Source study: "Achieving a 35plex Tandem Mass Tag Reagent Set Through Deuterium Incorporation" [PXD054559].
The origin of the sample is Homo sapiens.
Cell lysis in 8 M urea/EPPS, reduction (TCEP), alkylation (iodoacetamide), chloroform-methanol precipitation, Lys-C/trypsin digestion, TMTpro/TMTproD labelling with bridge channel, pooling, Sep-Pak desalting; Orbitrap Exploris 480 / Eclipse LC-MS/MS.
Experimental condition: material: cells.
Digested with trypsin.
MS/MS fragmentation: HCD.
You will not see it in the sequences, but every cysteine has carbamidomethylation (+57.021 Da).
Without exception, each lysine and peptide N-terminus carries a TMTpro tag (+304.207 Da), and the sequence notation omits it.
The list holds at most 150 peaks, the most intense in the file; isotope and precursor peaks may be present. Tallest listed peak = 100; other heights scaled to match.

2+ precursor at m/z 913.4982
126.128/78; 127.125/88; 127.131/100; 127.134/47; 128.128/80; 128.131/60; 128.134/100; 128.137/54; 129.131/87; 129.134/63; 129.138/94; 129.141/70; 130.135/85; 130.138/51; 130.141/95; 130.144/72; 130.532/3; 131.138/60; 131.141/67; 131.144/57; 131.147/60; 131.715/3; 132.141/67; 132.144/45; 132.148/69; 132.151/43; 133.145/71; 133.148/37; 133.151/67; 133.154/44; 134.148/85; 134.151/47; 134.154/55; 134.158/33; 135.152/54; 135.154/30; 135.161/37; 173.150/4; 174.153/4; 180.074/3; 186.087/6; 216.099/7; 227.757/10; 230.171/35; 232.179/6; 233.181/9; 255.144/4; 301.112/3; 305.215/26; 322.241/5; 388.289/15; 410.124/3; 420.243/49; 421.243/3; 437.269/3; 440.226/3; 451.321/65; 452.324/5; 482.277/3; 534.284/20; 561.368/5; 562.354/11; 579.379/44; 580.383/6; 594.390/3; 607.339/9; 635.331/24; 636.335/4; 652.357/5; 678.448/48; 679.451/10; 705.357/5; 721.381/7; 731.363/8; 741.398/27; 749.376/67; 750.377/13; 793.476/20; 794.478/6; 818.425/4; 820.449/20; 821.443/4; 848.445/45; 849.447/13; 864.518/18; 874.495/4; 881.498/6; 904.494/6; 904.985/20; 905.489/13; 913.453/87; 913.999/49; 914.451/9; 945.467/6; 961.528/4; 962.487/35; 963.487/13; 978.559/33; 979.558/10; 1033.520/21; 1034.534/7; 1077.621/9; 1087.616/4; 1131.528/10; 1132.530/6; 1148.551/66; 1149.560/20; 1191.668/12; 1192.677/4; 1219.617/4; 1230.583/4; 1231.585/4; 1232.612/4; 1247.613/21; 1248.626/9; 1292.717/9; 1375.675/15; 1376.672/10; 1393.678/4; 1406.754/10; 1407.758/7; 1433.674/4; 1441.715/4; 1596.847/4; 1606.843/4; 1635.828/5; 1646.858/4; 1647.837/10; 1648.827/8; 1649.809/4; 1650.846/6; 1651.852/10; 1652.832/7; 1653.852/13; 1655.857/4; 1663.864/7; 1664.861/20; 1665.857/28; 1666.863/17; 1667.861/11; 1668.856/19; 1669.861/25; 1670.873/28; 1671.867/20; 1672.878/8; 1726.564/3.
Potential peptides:
1) DNTNVNADVQK (99%)
Precursor mass error: -0.5 ppm; Explained intensity: 84%; Bond coverage: 10 of 10; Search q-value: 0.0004; Protein: E3 ubiquitin-protein ligase MIB1 (MIB1, Q86YT6); Protein positions: 939-949; Taxon: Homo sapiens; Stretches of unproven order: none
Fragment assignments: 451.321 -> y1, 579.379 -> y2, 678.448 -> y3, 793.476 -> y4, 864.518 -> y5, 978.559 -> y6, 1077.621 -> y7, 1191.668 -> y8, 1292.717 -> y9, 1406.754 -> y10, 420.243 -> b1, 534.284 -> b2, 635.331 -> b3, 749.376 -> b4, 848.445 -> b5, 962.487 -> b6, 1033.520 -> b7, 1148.551 -> b8, 1247.613 -> b9, 1375.675 -> b10, 561.368 -> y2-H2O, 562.354 -> y2-NH3, 961.528 -> y6-NH3, 731.363 -> b4-H2O, 945.467 -> b6-NH3, 1131.528 -> b8-NH3, 1230.583 -> b9-NH3, 607.339 -> a3, 721.381 -> a4, 820.449 -> a5, 904.494 -> p-H2O^2+, 904.985 -> p-NH3^2+, 186.087 -> internal-NA, 216.099 -> internal-NT, 301.112 -> internal-NAD, 305.215 -> tag ion, 126.128 -> reporter ion, 127.125 -> reporter ion, 127.131 -> reporter ion, 127.134 -> reporter ion, 128.128 -> reporter ion, 128.131 -> reporter ion, 128.134 -> reporter ion, 128.137 -> reporter ion, 129.131 -> reporter ion, 129.134 -> reporter ion, 129.138 -> reporter ion, 129.141 -> reporter ion, 130.135 -> reporter ion, 130.138 -> reporter ion, 130.141 -> reporter ion, 130.144 -> reporter ion, 131.138 -> reporter ion, 131.141 -> reporter ion, 131.144 -> reporter ion, 131.147 -> reporter ion, 132.141 -> reporter ion, 132.144 -> reporter ion, 132.148 -> reporter ion, 132.151 -> reporter ion, 133.145 -> reporter ion, 133.148 -> reporter ion, 133.151 -> reporter ion, 133.154 -> reporter ion, 134.148 -> reporter ion, 134.151 -> reporter ion, 134.154 -> reporter ion, 134.158 -> reporter ion, 135.152 -> reporter ion, 135.154 -> reporter ion, 135.161 -> reporter ion, 421.243 -> b1 13C, 452.324 -> y1 13C, 580.383 -> y2 13C, 636.335 -> b3 13C, 679.451 -> y3 13C, 750.377 -> b4 13C, 794.478 -> y4 13C, 849.447 -> b5 13C, 905.489 -> p-NH3^2+ 13C, 963.487 -> b6 13C, 979.558 -> y6 13C, 1132.530 -> b8-NH3 13C, 1149.560 -> b8 13C, 1192.677 -> y8 13C, 1231.585 -> b9-NH3 13C, 1248.626 -> b9 13C, 1376.672 -> b10 13C, 1407.758 -> y10 13C